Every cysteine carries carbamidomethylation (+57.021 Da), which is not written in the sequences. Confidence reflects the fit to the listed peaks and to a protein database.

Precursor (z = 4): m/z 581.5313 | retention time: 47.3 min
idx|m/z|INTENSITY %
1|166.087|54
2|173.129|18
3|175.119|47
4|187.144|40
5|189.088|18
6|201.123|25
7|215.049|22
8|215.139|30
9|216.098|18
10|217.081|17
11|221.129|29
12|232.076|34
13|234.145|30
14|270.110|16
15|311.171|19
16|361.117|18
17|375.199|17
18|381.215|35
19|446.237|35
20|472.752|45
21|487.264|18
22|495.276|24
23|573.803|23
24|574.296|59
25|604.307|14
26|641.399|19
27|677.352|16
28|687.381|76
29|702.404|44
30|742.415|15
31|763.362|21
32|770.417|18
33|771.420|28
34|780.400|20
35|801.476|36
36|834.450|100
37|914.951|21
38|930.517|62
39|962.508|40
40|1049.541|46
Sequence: VM(ox)TFDDDIRVPFGHAHNHAK
Probability: 0.60
Fragment annotation: 677.352 y(6), 742.415 y(13)(2+), 495.276 y(13)(3+), 914.951 y(16)(2+), 201.123 y(2)-17

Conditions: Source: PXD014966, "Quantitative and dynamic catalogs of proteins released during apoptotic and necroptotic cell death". The origin of the sample is Homo sapiens. Urea denaturation and sonication, DTT reduction, iodoacetamide alkylation, LysC/trypsin overnight digestion, C18 StageTip cleanup; label-free LC-MS/MS on Orbitrap instruments. Conditions of this sample: treatment: vehicle (DMSO); time: 7 h; method: label-free. The protein sample was treated with trypsin for digestion. Fragmentation method: HCD.